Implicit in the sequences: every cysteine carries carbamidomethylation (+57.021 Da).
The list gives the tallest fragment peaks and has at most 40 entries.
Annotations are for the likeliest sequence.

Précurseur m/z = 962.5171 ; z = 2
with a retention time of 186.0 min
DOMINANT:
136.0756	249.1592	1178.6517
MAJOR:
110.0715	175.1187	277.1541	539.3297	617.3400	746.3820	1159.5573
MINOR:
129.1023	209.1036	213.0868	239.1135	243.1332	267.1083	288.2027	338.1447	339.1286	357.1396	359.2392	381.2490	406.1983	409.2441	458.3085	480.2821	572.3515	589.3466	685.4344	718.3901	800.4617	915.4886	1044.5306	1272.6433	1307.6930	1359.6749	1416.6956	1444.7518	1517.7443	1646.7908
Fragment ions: immonium H at 110.07; y1 at 175.12; y2 at 288.20; internal-AHE at 338.14; a4 at 381.25; b4 at 409.24; b5 at 480.28; y5 at 539.33; a6 at 589.35; b6 at 617.34; a7 at 718.39; b7 at 746.38; y11 at 1178.65; y12 at 1307.69; y13 at 1444.75
Proposed sequence: (pyro)-QALLAHEPATQLEPGPLR 0.90
Modified residues: cyclisation to pyroglutamate on the N-terminus
Elemental formula: C86H138N24O26
Precursor error: -0.9 ppm
Share of listed intensity explained: 38%
Bond coverage: 7 of 17
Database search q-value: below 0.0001
Protein: 3-hydroxyisobutyryl-CoA hydrolase (BB2631, A0A0H3LVT2)
Species: Bordetella bronchiseptica
Neutral mass: 1923.020 Da
Stretches of unproven order: Q1-L4, P8-E13, P14-P16
Probably co-isolated: YLETGSLDEDDINVALR, charge 2, m/z 961.97; its peaks: b2 at 277.15; y3 at 359.24; b3 at 406.20; y4 at 458.31; y5 at 572.35; y6 at 685.43; y7 at 800.46; y8 at 915.49; y9 at 1044.53; y10 at 1159.56; y11 at 1272.64; y12 at 1359.67; y13 at 1416.70; y14 at 1517.74; y15 at 1646.79

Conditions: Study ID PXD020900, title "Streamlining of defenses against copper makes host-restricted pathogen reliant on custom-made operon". The sample is from Bordetella bronchiseptica. Conditions of this sample: material: cells; medium: Stainer-Scholte medium. Proteolysis: trypsin. The mass spectrometer used for acquisition was Q Exactive.